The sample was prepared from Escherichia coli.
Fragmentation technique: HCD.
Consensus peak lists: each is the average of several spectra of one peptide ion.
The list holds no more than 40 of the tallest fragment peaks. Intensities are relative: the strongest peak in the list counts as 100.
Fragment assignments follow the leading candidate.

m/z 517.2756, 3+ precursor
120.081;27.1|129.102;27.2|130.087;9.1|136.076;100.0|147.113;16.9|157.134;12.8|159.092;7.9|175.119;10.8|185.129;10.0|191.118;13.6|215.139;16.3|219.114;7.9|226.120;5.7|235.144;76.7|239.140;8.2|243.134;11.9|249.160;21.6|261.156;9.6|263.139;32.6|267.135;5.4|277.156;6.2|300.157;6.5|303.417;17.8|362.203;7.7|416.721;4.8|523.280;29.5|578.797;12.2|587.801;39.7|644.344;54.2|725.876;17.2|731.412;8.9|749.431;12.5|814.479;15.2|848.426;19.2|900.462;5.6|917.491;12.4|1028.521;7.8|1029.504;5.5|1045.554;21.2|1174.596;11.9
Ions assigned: 147.113: y1, 261.156: y2, 362.203: y3, 731.412: y6, 917.491: y7, 1045.554: y9, 523.280: y9++, 1174.596: y10, 587.801: y10++, 644.344: y11++, 725.876: y12++, 263.139: b2, 129.102: y1-H2O, 130.087: y1-NH3, 900.462: y7-NH3, 1028.521: y9-NH3, 578.797: y10-H2O++, 235.144: a2, 215.139: int IE-CO, 243.134: int IE, 249.160: int YI-CO, 277.156: int YI, 300.157: int IEG, 136.076: Imm-Y, 159.092: Imm-W
Potential peptides:
  VYIEGAWNRVTNK, probability 99%
Elemental formula: C70H108N20O20
Calculated mass: 1548.8049 Da
Matched intensity: 76%
Order taken from the database: G5-A6, N8-V10